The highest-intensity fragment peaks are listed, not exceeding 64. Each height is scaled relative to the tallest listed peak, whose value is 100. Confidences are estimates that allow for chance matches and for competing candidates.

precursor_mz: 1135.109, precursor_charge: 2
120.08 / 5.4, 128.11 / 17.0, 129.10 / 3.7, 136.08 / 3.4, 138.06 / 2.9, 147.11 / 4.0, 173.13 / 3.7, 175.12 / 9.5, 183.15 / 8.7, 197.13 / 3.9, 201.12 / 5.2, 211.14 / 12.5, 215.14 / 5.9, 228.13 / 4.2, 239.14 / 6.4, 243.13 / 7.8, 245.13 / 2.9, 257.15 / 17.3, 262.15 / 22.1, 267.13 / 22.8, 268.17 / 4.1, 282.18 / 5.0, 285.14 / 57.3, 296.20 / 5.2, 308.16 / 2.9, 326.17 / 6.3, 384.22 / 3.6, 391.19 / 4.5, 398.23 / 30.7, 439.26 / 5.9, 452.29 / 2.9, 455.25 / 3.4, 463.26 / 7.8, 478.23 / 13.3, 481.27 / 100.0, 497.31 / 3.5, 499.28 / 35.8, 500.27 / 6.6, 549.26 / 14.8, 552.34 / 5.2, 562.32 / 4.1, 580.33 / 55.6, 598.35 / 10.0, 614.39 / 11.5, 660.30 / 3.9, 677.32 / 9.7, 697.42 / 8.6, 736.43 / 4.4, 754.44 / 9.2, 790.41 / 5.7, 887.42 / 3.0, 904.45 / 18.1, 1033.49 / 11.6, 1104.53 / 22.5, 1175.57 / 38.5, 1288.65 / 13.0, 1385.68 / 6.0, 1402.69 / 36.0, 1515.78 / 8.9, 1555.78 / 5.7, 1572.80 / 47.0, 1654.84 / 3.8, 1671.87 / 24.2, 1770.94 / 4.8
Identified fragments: 175.12 -> y1; 262.15 -> y2; 391.19 -> y3; 478.23 -> y4; 549.26 -> y5; 677.32 -> y6; 790.41 -> y7; 904.45 -> y8; 1033.49 -> y9; 1104.53 -> y10; 1175.57 -> y11; 1288.65 -> y12; 1402.69 -> y13; 1515.78 -> y14; 1572.80 -> y15; 1671.87 -> y16; 1770.94 -> y17; 285.14 -> b2; 398.23 -> b3; 499.28 -> b4; 598.35 -> b5; 697.42 -> b6; 754.44 -> b7; 245.13 -> y2-NH3; 660.30 -> y6-NH3; 887.42 -> y8-NH3; 1385.68 -> y13-NH3; 1555.78 -> y15-NH3; 1654.84 -> y16-NH3; 267.13 -> b2-H2O; 481.27 -> b4-H2O; 580.33 -> b5-H2O; 736.43 -> b7-H2O; 128.11 -> a1; 257.15 -> a2; 173.13 -> TV-CO internal; 197.13 -> LT-H2O internal; 201.12 -> TV internal; 215.14 -> LT internal; 228.13 -> IN internal; 243.13 -> EL internal; 384.22 -> VGIN internal
Match: [+42.0106]-LELTVVGINIAAENLQASESR
Confidence: strong
PTMs: acetylation on the N-terminus | Theoretical neutral mass: 2268.1961 Da | Source protein: Flagellin (TDE_1004, Q73NZ6) | Position in protein: 224-244 | Organism: Treponema denticola | Measured neutral mass: 2268.203 Da

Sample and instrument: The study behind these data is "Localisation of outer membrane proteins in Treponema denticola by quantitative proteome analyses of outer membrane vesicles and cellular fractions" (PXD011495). The origin of the sample is Treponema denticola ATCC 35405. Conditions of this sample: strain: ATCC 35405. Proteolysis was carried out with trypsin. Data were collected with HCD fragmentation on Q Exactive.